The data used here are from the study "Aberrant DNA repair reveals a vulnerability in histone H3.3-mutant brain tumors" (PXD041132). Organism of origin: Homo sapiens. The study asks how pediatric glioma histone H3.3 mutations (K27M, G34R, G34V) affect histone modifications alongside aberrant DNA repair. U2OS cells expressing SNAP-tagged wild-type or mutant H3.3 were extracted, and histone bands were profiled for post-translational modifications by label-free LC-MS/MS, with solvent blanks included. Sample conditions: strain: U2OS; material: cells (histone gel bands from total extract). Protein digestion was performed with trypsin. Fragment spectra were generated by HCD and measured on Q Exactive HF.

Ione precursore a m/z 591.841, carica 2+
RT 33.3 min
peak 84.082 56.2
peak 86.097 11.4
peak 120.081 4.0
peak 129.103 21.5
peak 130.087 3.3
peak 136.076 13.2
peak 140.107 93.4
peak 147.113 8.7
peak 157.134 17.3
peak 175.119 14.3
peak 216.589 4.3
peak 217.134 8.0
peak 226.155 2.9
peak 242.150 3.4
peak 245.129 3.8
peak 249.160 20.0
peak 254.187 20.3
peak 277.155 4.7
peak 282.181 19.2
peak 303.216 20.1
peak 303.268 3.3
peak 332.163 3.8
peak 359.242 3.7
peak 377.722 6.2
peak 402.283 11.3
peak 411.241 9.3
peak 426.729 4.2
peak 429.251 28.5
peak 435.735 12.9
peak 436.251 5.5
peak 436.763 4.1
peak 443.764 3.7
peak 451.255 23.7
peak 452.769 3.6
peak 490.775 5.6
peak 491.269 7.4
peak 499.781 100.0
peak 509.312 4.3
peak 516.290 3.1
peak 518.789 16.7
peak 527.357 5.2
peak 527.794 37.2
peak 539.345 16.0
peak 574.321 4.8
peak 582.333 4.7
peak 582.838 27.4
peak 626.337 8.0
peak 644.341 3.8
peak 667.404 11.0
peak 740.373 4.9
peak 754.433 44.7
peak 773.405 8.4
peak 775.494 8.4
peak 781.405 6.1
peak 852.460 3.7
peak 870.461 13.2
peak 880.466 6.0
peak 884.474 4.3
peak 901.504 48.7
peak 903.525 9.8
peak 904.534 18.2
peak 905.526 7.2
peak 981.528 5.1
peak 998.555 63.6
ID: [Propionyl]-KPFSQHVRK
Match confidence: 0.55
Also possible: K[Propionyl]PFSQHVRK, probability 0.35
The peaks do not settle the modification site.
Observed mass: 1181.667 Da
Fragment matches for the leading candidate:
* 147.11 = y1
* 303.22 = y2
* 402.28 = y3
* 539.35 = y4
* 667.40 = y5
* 754.43 = y6
* 377.72 = y6++
* 901.50 = y7
* 451.26 = y7++
* 998.56 = y8
* 499.78 = y8++
* 282.18 = b2
* 429.25 = b3
* 644.34 = b5
* 781.41 = b6
* 880.47 = b7
* 518.79 = b8++
* 129.10 = y1-H2O
* 130.09 = y1-NH3
* 884.47 = y7-NH3
* 981.53 = y8-NH3
* 490.78 = y8-H2O++
* 491.27 = y8-NH3++
* 411.24 = b3-H2O
* 626.34 = b5-H2O
* 157.13 = a1
* 254.19 = a2
* 582.84 = prec-H2O++
* 217.13 = internal-PF-CO
* 245.13 = internal-PF
* 332.16 = internal-PFS
* 84.08 = immonium K-NH3
* 120.08 = immonium F